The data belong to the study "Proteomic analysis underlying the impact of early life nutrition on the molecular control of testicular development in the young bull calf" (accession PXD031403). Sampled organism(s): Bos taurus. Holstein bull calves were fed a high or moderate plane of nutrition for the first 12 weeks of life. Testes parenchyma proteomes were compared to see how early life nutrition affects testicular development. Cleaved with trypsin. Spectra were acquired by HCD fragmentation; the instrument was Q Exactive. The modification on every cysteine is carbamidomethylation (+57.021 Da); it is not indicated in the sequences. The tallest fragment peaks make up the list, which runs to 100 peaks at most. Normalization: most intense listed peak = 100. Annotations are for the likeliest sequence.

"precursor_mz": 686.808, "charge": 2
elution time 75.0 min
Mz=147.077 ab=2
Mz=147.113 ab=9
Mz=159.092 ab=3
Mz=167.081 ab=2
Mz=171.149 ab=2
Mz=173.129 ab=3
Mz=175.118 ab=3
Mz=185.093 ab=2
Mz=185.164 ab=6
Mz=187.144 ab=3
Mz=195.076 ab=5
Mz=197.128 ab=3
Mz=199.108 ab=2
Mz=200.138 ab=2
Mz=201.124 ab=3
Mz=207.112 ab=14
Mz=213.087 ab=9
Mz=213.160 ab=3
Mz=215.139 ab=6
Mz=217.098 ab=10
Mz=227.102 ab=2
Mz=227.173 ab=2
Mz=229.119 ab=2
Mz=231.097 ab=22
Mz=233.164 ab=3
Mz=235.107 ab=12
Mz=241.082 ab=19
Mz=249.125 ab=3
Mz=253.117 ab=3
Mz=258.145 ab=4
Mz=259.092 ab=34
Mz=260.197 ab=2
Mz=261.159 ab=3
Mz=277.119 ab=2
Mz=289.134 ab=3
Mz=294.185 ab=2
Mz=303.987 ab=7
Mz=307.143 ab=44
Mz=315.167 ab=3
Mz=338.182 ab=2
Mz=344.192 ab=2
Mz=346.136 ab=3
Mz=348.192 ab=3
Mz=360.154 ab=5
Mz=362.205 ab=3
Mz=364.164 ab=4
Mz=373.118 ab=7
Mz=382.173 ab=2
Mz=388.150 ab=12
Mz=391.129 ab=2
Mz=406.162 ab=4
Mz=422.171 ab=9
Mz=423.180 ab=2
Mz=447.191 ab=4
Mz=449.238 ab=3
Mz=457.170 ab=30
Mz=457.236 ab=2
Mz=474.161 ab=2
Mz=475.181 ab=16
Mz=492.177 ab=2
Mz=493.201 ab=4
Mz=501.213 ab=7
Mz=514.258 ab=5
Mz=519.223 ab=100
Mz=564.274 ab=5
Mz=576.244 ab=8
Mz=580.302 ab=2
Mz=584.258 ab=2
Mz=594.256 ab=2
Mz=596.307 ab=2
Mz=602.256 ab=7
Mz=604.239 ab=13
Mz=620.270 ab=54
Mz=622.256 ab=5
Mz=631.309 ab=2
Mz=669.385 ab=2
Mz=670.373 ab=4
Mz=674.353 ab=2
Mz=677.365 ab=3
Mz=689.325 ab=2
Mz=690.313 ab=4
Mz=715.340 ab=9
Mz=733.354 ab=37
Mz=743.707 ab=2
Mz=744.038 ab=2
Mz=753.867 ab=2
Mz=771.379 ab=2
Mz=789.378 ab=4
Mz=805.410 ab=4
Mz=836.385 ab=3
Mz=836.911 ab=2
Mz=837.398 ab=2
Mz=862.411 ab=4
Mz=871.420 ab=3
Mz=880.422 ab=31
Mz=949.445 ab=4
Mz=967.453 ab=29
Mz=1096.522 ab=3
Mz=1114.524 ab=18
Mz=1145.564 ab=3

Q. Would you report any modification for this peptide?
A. No reportable modification.

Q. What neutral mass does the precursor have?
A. 1371.601 Da, found by subtracting 1.00728 from the m/z and multiplying the difference by 2.

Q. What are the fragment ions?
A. 147.113: y1, 185.093: int. PD-CO, 187.144: int. LT-CO, 197.128: int. LT-H2O, 199.108: int. TP, 207.112: int. FS-CO, 213.087: int. PD, 215.139: int. LT, 217.098: int. FS-H2O, 231.097: a2, 233.164: int. FL-CO, 235.107: int. FS, 241.082: b2-H2O, 249.125: int. EF-CO, 259.092: b2, 261.159: int. FL, 277.119: int. EF, 289.134: y2-H2O, 307.143: y2, 348.192: int. SFL, 362.205: int. FLT, 364.164: int. FSF-H2O, 373.118: int. PDC, 382.173: int. FSF, 388.150: b3-H2O, 406.162: b3, 422.171: y3, 449.238: int. SFLT, 474.161: int. TPDC, 475.181: b4-H2O, 501.213: y4-H2O, 519.223: y4, 602.256: y5-H2O, 620.270: y5, 622.256: b5-H2O, 715.340: y6-H2O, 733.354: y6, 836.385: b7-H2O, 862.411: y7-H2O, 880.422: y7, 949.445: y8-H2O, 967.453: y8, 1096.522: y9-H2O, 1114.524: y9

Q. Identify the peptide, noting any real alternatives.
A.
* EEFSFLTPDCK: 99%

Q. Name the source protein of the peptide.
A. Kininogen-2 (KNG2, P01045), residues 208 to 218; number of other genes with the same peptide: 1.

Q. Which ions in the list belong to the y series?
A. y1, y2, y3, y4, y5, y6, y7, y8 and y9.

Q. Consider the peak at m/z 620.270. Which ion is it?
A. m/z 620.270 corresponds to y5, i.e. the last 5 residues (TPDCK), charge 1+.

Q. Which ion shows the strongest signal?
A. m/z 519.223, ion y4, the last 4 residues (PDCK), charge 1+.